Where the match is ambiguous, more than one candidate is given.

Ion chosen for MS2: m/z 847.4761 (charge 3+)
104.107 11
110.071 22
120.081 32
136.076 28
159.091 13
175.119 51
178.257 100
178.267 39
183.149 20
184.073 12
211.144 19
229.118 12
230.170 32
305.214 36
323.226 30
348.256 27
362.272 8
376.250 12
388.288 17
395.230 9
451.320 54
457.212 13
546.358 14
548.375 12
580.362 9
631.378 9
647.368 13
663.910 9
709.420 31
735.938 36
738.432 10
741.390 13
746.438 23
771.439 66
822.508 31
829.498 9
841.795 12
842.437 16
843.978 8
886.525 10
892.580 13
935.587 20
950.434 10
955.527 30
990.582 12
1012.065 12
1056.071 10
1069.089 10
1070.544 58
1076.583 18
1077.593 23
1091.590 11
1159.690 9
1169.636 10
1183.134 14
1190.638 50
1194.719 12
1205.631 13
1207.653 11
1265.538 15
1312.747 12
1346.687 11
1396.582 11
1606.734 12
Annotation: {"136.076": "immonium Y", "175.119": "y_1", "229.118": "b_2", "305.214": "tag ion", "395.230": "b_4-H2O", "631.378": "y_5", "735.938": "y_9++", "741.390": "b_7", "771.439": "y_17+++", "841.795": "precursor-NH3+++", "843.978": "y_11++", "955.527": "b_9", "1012.065": "b_15++", "1056.071": "y_15-NH3++", "1070.544": "b_10", "1091.590": "y_16-NH3++", "1194.719": "y_7", "1346.687": "b_12"}
Leading candidate: LDLAGRDLTDYLMK(tmtpro)ILTER
Confidence: near certain
Modifications: a TMTpro tag on K14
Error: +2.4 ppm
Intensity explained: 32%
Bonds covered: 9 of 18
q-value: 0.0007
Residues the ladder does not order: L1-D2, L3-D7, Y11-L12, M13-K14, L16-E18

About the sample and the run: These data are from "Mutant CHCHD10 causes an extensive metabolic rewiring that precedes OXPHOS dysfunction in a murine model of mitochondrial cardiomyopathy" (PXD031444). Organism: Mus musculus. Conditions of this sample: material: heart. Cleavage enzyme: trypsin. Instrument: Orbitrap Fusion Lumos, HCD.